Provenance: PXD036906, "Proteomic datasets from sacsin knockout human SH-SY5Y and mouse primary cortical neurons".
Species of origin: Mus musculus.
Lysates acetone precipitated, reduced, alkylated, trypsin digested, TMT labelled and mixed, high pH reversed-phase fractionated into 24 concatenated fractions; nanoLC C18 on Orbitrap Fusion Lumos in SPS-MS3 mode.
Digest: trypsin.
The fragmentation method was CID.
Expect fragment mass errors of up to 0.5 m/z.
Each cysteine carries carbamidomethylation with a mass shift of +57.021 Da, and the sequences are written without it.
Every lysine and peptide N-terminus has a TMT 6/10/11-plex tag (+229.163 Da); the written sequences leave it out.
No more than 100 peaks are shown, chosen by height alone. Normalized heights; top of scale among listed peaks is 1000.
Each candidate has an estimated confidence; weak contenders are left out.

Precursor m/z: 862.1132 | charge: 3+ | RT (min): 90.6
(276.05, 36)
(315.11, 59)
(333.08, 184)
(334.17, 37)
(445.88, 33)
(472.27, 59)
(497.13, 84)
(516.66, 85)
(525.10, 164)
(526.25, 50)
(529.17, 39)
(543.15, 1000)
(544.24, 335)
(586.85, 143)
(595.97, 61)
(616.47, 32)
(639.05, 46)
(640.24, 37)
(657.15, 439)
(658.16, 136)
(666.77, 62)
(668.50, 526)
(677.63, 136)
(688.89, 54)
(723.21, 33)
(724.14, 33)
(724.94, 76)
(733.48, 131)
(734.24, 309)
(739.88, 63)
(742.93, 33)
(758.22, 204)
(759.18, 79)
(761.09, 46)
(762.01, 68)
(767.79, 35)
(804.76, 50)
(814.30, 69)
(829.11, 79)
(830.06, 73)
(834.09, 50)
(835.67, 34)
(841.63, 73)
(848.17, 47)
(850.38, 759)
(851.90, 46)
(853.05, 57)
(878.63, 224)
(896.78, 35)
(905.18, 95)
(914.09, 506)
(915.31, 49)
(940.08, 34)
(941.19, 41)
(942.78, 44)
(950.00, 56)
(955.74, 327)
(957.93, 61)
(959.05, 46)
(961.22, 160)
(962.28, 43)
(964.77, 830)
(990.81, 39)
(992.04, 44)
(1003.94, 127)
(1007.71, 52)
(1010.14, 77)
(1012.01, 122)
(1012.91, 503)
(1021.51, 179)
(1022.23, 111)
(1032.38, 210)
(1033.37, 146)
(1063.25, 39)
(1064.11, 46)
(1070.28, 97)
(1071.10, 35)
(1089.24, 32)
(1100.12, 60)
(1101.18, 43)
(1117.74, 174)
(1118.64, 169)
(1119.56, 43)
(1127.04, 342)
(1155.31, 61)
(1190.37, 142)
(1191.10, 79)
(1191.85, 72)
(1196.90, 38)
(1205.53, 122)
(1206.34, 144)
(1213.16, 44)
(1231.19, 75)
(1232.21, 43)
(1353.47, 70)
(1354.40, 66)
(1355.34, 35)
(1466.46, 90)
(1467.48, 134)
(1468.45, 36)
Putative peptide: GPITYSLAGTYICEATNPIGTR, high
Chemical formula: C111[13C]4H183N28[15N]O36S
Monoisotopic mass: 2583.3206 Da
Explained intensity: 55%
Bonds covered: 15 of 21
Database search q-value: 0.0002
Source protein: Nectin-1 (Nectin1, Q9JKF6)
Species: Mus musculus
Residues whose order the peaks leave open: G1-I3, T4-S6, G9-T10, C13-E14
Interpreted peaks:
276.05	y2
333.08	y3
497.13	b3
516.66	b8²⁺
525.10	y5-H2O
526.25	y5-H2O isotope
543.15	y5
544.24	y5 isotope
657.15	y6
658.16	y6 isotope
668.50	b11-H2O²⁺
677.63	b11²⁺
734.24	b12²⁺
758.22	y7
759.18	y7 isotope
848.17	b6
878.63	b14²⁺
914.09	b15²⁺
961.22	b7
962.28	b7 isotope
964.77	b16²⁺
1021.51	b17²⁺
1032.38	b8
1033.37	b8 isotope
1070.28	b18²⁺
1127.04	b19²⁺
1190.37	b10
1205.53	b21²⁺
1353.47	b11
1354.40	b11 isotope
1466.46	b12